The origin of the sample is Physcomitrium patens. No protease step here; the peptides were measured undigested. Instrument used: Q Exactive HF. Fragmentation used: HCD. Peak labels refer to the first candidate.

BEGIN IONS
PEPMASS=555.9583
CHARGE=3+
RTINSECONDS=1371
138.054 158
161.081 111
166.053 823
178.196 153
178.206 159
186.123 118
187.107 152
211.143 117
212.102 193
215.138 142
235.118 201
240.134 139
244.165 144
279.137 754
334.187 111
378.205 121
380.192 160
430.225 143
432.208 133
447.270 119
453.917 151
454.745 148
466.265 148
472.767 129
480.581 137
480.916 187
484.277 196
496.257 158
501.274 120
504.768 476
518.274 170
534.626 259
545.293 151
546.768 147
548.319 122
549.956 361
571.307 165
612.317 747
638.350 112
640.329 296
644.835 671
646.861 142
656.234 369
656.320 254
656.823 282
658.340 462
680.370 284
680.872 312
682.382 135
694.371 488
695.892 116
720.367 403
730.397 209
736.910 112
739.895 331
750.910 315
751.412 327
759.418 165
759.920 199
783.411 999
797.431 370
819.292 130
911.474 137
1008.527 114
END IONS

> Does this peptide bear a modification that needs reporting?
Yep: acetylation on the N-terminus and oxidation on M15.

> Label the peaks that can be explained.
y1 +M[+15.9949] at 166.053 | y2 +L at 279.137 | y3 +V at 378.205 | y5 +PH at 612.317 | y7 +GK at 797.431 | y8 +N at 911.474 | y9 +P at 1008.527 | y9^2 at 504.768 | y12^2 +ESS at 656.320 | y13^2 +K at 720.367 | y13^3 at 480.581 | y14^3 +I at 518.274 | b4 at 484.277 | b5 +S at 571.307 | b6 +S at 658.340 | b12^2 at 644.835 | b13^2 +V at 694.371 | b14^2 +L at 750.910 | y2-CH4SO at 215.138 | y5-CH4SO at 548.319 | y9-CH4SO^2 at 472.767 | y9-NH3^2 at 496.257 | b4-H2O at 466.265 | b6-H2O at 640.329 | prec-CH4SO^3 at 534.626 | prec-H2O^3 at 549.956 | GK internal at 186.123 | PN internal at 212.102 | PH internal at 235.118 | PHV internal at 334.187 | KESS internal at 432.208 | PHVL internal at 447.270 | y13^3 isotope at 480.916 | y12^2 isotope at 656.823 | b14^2 isotope at 751.412

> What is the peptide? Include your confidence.
[+42.0106]-AIKESSPNGKPHVLM[+15.9949] (99%)